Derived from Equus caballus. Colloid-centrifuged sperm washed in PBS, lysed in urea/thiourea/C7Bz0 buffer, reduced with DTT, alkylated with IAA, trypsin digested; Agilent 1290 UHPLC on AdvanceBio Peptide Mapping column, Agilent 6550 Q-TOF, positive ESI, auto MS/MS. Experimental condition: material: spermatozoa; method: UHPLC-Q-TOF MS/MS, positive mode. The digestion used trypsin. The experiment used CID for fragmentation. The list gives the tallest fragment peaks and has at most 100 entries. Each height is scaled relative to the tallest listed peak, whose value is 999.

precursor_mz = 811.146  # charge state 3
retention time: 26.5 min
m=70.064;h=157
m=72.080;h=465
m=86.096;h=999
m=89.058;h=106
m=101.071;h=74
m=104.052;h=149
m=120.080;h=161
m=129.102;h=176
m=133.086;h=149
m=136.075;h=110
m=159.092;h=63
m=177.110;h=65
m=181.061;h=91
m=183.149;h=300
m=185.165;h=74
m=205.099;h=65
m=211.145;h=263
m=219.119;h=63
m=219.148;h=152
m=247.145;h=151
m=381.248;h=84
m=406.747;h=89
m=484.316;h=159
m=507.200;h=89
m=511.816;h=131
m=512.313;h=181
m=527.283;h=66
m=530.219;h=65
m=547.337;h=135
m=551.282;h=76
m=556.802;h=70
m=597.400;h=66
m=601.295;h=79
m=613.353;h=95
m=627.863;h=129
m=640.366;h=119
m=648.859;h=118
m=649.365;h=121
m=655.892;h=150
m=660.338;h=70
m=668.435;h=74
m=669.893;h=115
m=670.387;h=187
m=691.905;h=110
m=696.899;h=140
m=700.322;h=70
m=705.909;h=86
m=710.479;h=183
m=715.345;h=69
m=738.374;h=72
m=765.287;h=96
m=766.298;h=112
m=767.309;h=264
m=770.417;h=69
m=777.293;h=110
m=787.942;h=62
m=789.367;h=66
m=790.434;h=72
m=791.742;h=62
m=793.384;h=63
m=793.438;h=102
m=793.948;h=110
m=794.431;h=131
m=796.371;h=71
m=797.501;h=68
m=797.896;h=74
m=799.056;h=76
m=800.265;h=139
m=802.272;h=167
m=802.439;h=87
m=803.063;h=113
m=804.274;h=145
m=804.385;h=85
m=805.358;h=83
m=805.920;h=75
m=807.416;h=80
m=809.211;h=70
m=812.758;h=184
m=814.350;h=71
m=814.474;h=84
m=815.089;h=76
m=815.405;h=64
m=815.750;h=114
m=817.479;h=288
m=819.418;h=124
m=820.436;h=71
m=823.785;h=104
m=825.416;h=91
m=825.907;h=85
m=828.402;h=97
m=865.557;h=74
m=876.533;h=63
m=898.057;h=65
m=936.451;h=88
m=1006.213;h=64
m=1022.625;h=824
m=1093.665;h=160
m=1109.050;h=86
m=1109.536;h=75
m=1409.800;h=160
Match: IKEILITAGGENVAPIPIENLVK - 0.90
Mods: none
Chemical formula: C111H191N27O33
Calculated monoisotopic mass: 2430.4098 Da
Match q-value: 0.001
Species: Equus caballus
Precursor neutral mass: 2430.416 Da
Order not fixed by the main ion series: I1-I4, T7-V13, P15-I16, P17-K23
Interpreted peaks: L/I immonium = 86.096 | y9 = 1022.625 | V immonium = 72.080 | b6 = 710.479 | y1-H2O = 129.102 | y10 = 1093.665 | b14 = 1409.800 | b4 = 484.316 | P immonium = 70.064 | b14-NH3++ = 696.899 | y10++ = 547.337 | y9++ = 511.816 | b13++ = 669.893 | y7++ = 406.747 | y16-NH3++ = 802.439 | int. VAPI = 381.248 | b5 = 597.400 | b3-H2O++ = 177.110